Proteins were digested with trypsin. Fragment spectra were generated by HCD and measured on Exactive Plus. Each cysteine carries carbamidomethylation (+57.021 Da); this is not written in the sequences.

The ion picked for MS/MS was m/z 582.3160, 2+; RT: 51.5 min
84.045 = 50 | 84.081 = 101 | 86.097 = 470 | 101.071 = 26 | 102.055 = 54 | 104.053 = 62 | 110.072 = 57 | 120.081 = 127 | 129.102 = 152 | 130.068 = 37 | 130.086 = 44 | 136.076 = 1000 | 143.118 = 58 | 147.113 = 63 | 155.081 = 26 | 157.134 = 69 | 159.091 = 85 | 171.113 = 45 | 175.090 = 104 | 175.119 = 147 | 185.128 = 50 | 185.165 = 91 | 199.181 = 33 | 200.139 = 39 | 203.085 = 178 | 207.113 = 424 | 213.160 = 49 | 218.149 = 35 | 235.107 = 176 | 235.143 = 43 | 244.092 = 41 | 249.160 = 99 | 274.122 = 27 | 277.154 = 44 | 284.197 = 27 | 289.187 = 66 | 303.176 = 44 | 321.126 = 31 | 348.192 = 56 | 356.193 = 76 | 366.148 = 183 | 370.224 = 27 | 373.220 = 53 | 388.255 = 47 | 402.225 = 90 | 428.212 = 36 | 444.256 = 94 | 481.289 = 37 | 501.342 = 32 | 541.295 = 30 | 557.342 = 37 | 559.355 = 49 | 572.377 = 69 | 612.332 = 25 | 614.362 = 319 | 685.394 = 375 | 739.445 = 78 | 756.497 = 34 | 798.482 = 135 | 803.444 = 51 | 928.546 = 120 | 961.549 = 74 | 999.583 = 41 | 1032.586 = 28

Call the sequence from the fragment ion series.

A neutral mass of 1162.617 Da follows from the precursor at m/z 582.3160 with charge 2+.

y series, C-terminal end first, starting from the mass of water plus a proton (19.018):
y1 175.119: +156.101 = R
y3 373.220: +198.101 = a gap that fits P + T (order open)
y4 444.256: +71.036 = A
y5 557.342: +113.086 = L/I
y6 614.362: +57.020 = G
y7 685.394: +71.032 = A
y8 798.482: +113.088 = L/I
y9 961.549: +163.067 = Y
y10 1032.586: +71.037 = A
Taking the last y ion from MH+ leaves 131.04 = M

Beginning at a proton (1.007), read the b ions from the N-terminus:
b2 203.085: +202.078 = a gap that fits A + M, or D + S, or T + T (order open)
b3 366.148: +163.063 = Y

Together the steps give MAYLAGLA[198.101]R, with each open stretch written as its mass. Each L may be isoleucine.

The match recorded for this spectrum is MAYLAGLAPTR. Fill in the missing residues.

198.101 = PT (calculated 198.100)
Total: 1162.617 Da calculated, 1162.617 Da from the precursor.

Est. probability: 0.99
What each peak is:
- 86.10: imm(L/I)
- 104.05: imm(M)
- 136.08: imm(Y)
- 143.12: internal-GL-CO
- 157.13: internal-LA-CO
- 171.11: internal-GL
- 175.09: a2
- 175.12: y1
- 185.13: internal-LA
- 203.09: b2
- 207.11: internal-AY-CO
- 235.11: internal-AY
- 249.16: internal-YL-CO
- 277.15: internal-YL
- 348.19: internal-AYL
- 356.19: y3-NH3
- 366.15: b3
- 373.22: y3
- 444.26: y4
- 557.34: y5
- 614.36: y6
- 685.39: y7
- 798.48: y8
- 961.55: y9
- 1032.59: y10